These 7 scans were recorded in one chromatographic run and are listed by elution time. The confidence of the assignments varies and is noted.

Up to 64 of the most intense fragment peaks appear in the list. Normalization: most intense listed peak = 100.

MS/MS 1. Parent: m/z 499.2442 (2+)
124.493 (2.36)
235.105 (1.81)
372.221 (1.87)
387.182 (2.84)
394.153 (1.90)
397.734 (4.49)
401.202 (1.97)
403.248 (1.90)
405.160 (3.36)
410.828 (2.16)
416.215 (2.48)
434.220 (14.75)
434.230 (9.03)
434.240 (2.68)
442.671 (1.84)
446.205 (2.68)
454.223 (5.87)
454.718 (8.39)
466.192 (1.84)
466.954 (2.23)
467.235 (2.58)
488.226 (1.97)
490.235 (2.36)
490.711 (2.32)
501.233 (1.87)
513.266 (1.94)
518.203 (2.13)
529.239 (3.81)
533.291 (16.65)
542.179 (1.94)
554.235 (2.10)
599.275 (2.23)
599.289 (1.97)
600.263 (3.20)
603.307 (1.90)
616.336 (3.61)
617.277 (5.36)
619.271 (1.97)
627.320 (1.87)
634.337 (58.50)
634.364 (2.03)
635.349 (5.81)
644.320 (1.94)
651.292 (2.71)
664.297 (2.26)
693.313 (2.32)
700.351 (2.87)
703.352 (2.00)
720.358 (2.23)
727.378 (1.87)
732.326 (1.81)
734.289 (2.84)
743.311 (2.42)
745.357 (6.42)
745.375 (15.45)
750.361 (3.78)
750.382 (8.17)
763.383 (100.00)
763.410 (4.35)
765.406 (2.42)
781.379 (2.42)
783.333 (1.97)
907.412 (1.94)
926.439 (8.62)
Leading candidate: AYETVTDAK [confident, 99%]
Assignments:
434.220 y4
533.291 y5
634.337 y6
763.383 y7
926.439 y8
235.105 b2
416.215 y4-H2O
616.336 y6-H2O
745.375 y7-H2O
454.718 y8-H2O 2+
490.235 p-H2O 2+
387.182 internal-VTDA

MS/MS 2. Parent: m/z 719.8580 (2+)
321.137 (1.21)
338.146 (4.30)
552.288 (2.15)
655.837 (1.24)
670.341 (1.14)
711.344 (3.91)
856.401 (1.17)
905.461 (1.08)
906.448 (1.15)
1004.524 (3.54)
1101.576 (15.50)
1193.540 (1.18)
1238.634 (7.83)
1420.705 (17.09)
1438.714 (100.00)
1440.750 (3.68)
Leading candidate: EAHPVGSTVEGEVK [fairly confident, 90%]
Assignments:
905.461 y9
1004.524 y10
1101.576 y11
1238.634 y12
338.146 b3
1193.540 b12
711.344 p-NH3 2+
1438.714 p

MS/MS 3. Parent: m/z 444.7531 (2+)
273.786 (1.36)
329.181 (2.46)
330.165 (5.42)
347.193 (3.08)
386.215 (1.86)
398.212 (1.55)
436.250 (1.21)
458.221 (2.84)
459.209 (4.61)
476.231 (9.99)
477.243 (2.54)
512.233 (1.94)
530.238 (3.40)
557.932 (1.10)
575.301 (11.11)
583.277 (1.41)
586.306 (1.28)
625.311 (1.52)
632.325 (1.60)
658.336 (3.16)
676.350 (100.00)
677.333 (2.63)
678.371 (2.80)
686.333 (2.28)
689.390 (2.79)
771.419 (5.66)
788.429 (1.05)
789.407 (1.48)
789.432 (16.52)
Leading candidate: VITVEEAK [confident, 99%]
Protein's organism: Caulobacter vibrioides
Assignments:
347.193 y3
476.231 y4
575.301 y5
676.350 y6
789.432 y7
329.181 y3-H2O
330.165 y3-NH3
458.221 y4-H2O
459.209 y4-NH3
658.336 y6-H2O
771.419 y7-H2O
386.215 y7-H2O 2+

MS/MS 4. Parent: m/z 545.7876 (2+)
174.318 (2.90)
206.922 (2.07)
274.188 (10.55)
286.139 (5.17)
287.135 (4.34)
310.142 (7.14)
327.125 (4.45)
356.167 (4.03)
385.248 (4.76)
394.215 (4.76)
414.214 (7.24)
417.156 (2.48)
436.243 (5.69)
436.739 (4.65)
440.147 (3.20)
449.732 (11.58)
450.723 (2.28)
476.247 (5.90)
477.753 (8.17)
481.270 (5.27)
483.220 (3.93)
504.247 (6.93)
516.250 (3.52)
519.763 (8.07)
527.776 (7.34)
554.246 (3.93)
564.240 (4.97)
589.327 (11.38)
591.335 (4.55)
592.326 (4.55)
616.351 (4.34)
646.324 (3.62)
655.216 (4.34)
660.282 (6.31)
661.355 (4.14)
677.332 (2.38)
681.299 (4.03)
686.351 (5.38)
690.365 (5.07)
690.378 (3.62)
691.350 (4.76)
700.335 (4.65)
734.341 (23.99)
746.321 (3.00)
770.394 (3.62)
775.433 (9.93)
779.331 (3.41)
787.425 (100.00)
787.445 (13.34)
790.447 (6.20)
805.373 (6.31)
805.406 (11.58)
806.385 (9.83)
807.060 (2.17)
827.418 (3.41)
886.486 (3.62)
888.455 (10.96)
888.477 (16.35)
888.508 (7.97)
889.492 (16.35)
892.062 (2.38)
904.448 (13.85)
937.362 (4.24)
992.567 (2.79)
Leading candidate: TTTPTISDVR [confident, 99%]
Protein's organism: Caulobacter vibrioides
Assignments:
274.188 y2
476.247 y4
589.327 y5
690.378 y6
787.425 y7
394.215 y7 2+
888.477 y8
770.394 y7-NH3
286.139 b3-H2O

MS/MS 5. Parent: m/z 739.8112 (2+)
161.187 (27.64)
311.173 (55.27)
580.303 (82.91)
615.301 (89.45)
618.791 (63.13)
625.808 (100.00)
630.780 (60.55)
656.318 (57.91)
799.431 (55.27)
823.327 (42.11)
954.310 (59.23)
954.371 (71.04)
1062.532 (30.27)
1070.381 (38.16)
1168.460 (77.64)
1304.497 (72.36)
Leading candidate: NPVVDMDGDEMTR [leaning, 70%]; something unlisted [doubtful, 30%]
Assignments:
823.327 y7
954.371 y8
1168.460 y10
311.173 b3
656.318 b6
1304.497 b12

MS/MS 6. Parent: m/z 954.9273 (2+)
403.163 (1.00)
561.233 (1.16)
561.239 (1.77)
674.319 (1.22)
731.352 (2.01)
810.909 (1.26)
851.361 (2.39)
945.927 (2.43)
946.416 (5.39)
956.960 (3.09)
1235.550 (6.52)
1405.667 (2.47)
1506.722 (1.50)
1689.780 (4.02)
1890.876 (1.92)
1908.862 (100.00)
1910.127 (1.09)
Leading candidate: C[+57.0215]ELTGIGPMVGHNVSHSN [fairly confident, 90%]
Protein's organism: Caulobacter vibrioides
Assignments:
851.361 y8
1235.550 y12
1405.667 y14
1506.722 y15
403.163 b3
561.233 b5
674.319 b6
731.352 b7
1689.780 b16
945.927 p-H2O 2+
946.416 p-NH3 2+
1908.862 p

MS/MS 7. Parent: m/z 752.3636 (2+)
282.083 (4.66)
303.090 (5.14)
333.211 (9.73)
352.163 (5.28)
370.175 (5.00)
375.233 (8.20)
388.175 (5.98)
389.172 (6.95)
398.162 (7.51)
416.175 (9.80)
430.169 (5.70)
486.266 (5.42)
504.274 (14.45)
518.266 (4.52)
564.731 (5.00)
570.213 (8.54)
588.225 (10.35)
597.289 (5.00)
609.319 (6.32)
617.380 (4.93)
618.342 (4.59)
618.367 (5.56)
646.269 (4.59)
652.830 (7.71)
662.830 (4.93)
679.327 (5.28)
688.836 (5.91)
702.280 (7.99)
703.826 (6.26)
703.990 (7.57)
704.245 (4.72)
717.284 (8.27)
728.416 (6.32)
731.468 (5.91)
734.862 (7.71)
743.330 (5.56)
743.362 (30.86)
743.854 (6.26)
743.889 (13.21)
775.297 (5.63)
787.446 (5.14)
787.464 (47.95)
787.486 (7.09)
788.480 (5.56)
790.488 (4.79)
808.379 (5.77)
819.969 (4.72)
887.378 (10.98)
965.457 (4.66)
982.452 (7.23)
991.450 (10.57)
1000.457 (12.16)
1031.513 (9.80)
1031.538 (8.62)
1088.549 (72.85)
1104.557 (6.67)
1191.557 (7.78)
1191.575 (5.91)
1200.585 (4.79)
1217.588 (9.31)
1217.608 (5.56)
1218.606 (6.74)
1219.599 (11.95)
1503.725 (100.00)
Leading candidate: AGSAEGDEGLLELSR [confident, 99%]
Protein's organism: Caulobacter vibrioides
Assignments:
375.233 y3
504.274 y4
787.464 y7
1031.538 y9
1088.549 y10
1217.608 y11
416.175 b5
588.225 b7
887.378 b10
1000.457 b11
486.266 y4-H2O
1200.585 y11-NH3
679.327 y13-H2O 2+
398.162 b5-H2O
570.213 b7-H2O
982.452 b11-H2O
743.362 p-H2O 2+
743.854 p-NH3 2+
1503.725 p
1218.606 y11 isotope

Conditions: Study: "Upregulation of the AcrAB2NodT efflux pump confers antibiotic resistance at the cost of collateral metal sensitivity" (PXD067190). The sample derives from Caulobacter vibrioides. Exponential cultures treated 1 h with 190 µM CuSO4, fixed in paraformaldehyde, lysed by cell disruption with SDS; FASP digestion; nanoElute C18 nano-LC on timsTOF Pro with PASEF acquisition. Sample conditions: material: whole cells (total protein fraction). The digesting enzyme was trypsin. Acquired on timsTOF Pro.